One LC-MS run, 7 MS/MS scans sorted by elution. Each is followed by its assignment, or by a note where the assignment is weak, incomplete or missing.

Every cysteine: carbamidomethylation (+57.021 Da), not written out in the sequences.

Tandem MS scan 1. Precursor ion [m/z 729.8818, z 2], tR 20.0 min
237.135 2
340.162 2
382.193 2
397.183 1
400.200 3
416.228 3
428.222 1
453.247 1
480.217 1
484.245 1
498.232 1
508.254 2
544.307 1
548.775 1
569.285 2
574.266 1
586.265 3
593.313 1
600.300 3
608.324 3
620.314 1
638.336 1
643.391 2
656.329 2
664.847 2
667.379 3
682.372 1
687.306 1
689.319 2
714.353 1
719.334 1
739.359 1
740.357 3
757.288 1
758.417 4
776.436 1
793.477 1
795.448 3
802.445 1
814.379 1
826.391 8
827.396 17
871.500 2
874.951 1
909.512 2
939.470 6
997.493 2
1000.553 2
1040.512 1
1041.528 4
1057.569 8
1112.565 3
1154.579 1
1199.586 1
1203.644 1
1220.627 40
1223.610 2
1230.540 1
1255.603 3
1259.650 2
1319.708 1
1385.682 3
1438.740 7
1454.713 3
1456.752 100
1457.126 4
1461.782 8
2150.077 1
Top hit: none found
A peptide near this m/z would explain some peaks: HVYGELDVQIQR, 2+, precursor 728.88. Ions: 237.14 b2+, 400.20 b3+, 586.27 b5+, 643.39 y5+, 758.42 y6+, 871.50 y7+, 1057.57 y9+, 1154.58 b10+, 1220.63 y10+

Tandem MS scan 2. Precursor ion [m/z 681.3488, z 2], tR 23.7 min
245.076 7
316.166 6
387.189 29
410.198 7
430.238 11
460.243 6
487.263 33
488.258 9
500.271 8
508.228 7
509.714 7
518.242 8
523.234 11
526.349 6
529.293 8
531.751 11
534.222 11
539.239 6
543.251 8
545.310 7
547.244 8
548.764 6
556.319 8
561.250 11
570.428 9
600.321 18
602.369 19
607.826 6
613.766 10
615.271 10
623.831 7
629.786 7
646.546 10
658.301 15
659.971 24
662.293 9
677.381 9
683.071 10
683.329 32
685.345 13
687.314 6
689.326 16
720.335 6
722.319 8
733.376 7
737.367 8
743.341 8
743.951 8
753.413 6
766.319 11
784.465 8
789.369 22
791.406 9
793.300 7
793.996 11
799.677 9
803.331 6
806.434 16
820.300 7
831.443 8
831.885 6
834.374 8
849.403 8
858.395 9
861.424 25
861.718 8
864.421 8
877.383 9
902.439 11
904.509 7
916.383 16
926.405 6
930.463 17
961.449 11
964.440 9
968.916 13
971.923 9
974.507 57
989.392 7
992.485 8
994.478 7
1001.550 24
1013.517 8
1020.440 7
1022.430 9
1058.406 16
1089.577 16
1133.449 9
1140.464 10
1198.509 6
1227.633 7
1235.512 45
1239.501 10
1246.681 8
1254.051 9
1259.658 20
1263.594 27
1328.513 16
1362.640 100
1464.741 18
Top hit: unassigned

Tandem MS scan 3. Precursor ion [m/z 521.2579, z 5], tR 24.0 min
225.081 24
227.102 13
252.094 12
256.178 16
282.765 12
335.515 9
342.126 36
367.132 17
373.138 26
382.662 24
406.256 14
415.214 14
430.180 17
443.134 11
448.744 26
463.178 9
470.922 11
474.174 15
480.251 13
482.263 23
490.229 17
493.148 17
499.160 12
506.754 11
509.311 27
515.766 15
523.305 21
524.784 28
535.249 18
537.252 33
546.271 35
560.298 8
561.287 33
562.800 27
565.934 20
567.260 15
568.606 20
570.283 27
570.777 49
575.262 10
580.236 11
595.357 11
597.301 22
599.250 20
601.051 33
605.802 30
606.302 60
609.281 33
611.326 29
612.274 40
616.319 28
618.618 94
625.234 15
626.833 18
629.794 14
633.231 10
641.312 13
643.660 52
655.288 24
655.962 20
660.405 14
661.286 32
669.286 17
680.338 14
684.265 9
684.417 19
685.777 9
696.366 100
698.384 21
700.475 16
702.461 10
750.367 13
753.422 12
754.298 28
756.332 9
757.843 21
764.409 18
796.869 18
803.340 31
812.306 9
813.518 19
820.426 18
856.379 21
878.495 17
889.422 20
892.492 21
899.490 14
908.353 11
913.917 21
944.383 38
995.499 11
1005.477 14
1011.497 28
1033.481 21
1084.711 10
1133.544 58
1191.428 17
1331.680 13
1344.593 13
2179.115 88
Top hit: no peptide assigned

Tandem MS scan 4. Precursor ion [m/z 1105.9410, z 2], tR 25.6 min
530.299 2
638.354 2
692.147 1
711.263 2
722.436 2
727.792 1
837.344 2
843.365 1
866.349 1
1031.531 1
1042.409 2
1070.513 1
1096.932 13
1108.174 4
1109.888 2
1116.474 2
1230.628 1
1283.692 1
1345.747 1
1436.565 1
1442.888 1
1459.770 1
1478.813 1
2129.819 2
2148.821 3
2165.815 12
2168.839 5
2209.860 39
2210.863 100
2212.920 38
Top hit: no reliable match

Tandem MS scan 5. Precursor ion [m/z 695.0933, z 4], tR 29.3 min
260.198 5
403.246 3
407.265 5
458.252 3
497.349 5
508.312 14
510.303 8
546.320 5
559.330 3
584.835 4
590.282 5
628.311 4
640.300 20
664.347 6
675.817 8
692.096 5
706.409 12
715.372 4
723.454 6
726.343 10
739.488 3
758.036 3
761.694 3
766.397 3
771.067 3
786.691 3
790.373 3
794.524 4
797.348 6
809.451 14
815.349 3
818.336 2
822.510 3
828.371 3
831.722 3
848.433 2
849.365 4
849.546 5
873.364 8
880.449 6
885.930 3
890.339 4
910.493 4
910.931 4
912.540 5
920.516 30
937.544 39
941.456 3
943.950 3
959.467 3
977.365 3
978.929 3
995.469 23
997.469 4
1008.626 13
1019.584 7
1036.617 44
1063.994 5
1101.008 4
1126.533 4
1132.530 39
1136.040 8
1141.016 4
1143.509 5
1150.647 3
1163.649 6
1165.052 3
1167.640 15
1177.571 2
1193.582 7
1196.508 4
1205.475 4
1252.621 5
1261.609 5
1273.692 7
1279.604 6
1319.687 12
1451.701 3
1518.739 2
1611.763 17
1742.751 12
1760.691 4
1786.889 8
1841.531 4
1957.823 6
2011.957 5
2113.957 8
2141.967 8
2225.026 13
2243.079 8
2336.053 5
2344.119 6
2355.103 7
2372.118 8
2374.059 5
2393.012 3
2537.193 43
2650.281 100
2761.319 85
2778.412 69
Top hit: unassigned

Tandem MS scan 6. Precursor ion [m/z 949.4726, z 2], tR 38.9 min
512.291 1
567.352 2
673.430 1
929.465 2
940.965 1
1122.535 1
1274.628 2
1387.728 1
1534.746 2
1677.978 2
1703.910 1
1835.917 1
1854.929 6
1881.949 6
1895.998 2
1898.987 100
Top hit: none found

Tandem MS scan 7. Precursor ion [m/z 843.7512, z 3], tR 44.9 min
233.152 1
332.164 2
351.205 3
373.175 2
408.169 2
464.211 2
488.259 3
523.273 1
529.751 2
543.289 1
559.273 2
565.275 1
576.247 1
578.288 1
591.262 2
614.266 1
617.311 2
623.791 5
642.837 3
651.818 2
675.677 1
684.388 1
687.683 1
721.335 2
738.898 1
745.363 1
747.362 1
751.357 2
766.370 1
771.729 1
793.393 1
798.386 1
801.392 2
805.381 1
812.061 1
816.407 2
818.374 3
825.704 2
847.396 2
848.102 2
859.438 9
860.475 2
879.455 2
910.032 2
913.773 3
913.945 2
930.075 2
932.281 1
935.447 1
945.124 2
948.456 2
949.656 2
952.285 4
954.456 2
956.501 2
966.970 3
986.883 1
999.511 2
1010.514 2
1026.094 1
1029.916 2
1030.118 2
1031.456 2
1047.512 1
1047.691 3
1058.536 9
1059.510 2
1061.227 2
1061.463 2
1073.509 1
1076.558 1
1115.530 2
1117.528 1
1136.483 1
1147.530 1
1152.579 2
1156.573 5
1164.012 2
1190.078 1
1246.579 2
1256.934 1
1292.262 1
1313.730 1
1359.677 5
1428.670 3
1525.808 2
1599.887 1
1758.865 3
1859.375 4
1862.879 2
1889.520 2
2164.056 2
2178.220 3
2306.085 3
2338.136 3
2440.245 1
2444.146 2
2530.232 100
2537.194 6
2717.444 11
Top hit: none found
A peptide near this m/z would explain some peaks: SMGGKEDLIWELLNQAQEHFGK, 3+, precursor 844.08. Ions: 351.21 y3+, 488.26 y4+, 745.36 y6+, 818.37 b8+, 1117.53 b10+, 1246.58 b11+

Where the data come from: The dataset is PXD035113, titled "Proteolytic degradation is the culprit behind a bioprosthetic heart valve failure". Organism(s): Homo sapiens. Leaflet tissue homogenised in T-PER with protease inhibitors, acetone precipitation, urea, DTT/iodoacetamide, trypsin digestion, C18 ZipTip desalting; nanoUHPLC C18 (Bruker Fifteen column), timsTOF Pro DDA-PASEF, positive mode. The proteins underwent trypsin digestion.